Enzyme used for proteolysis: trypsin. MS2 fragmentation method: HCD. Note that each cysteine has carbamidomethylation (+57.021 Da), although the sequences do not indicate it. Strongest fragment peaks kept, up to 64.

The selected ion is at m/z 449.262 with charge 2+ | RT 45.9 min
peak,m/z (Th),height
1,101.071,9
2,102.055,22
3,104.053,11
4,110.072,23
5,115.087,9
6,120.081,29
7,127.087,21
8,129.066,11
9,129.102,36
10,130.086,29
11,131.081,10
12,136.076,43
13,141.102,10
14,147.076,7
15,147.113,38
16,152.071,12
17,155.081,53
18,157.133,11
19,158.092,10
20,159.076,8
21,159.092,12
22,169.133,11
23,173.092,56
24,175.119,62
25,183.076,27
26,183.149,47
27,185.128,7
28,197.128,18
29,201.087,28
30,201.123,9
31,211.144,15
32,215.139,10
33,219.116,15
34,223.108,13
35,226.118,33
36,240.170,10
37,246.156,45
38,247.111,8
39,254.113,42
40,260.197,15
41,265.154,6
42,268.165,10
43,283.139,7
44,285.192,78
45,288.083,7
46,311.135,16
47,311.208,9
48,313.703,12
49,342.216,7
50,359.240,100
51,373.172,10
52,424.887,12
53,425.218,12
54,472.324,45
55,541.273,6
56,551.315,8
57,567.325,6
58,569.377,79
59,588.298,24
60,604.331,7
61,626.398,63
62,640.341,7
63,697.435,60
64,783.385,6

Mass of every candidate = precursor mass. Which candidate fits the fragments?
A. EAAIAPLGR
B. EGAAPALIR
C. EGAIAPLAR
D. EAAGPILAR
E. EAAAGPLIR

The answer is D, EAAGPILAR.

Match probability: 0.99
Peak annotations: y1 = 175.119; y2 = 246.156; y3 = 359.240; y4 = 472.324; y5 = 569.377; y5(2+) = 285.192; y6 = 626.398; y6(2+) = 313.703; y7 = 697.435; b2 = 201.087; y1-17 = 158.092; y3-17 = 342.216; b2-18 = 183.076; b3-18 = 254.113; b4-18 = 311.135; a1 = 102.055; a2 = 173.092; AG-28 internal = 101.071; GP-28 internal = 127.087; AG internal = 129.066; GP internal = 155.081; LA-28 internal = 157.133; PI-28 internal = 183.149; LA internal = 185.128; PI internal = 211.144; AGP internal = 226.118; GPI internal = 268.165